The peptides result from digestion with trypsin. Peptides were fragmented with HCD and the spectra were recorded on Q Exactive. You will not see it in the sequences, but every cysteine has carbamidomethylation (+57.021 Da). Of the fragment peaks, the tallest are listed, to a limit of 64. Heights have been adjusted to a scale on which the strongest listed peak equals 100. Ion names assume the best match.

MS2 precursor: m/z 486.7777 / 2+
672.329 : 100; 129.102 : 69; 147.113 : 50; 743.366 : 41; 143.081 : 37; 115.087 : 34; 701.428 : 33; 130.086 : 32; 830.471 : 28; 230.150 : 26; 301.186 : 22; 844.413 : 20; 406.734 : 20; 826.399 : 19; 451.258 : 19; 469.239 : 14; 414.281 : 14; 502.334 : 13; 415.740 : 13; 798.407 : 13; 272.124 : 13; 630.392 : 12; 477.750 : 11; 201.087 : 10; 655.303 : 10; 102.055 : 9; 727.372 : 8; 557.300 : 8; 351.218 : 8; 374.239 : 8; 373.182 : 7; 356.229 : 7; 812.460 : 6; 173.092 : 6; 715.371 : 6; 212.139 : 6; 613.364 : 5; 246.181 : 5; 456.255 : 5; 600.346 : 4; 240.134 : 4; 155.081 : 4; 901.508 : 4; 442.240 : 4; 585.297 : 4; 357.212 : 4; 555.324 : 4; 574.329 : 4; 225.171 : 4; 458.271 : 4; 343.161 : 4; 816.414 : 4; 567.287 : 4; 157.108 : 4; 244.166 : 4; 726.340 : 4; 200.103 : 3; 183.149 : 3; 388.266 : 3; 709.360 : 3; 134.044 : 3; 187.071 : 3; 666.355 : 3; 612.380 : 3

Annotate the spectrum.
147.113,y1 +K
246.181,y2 +V
374.239,y3 +Q
502.334,y4 +K
630.392,y5 +Q
701.428,y6 +A
351.218,y6++
830.471,y7 +E
415.740,y7++
901.508,y8 +A
451.258,y8++
143.081,b2 +AA
272.124,b3 +E
343.161,b4 +A
727.372,b7 +QKQ
129.102,y1-H2O
130.086,y1-NH3
356.229,y3-H2O
357.212,y3-NH3
613.364,y5-NH3
812.460,y7-H2O
406.734,y7-H2O++
709.360,b7-H2O
115.087,a2
173.092,internal-AE-CO
200.103,internal-AQ
201.087,internal-AE
456.255,internal-AQKQ
102.055,imm E

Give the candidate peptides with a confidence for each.
AAEAQKQVK
Probability: 0.99
Other candidates: none

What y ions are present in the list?
y1, y2, y3, y4, y5, y6, y7 and y8.

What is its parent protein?
Myosin-6 (MYH6, P13533), residues 1638 to 1646 (shared; other genes: 1).

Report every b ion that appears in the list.
b2, b3, b4 and b7.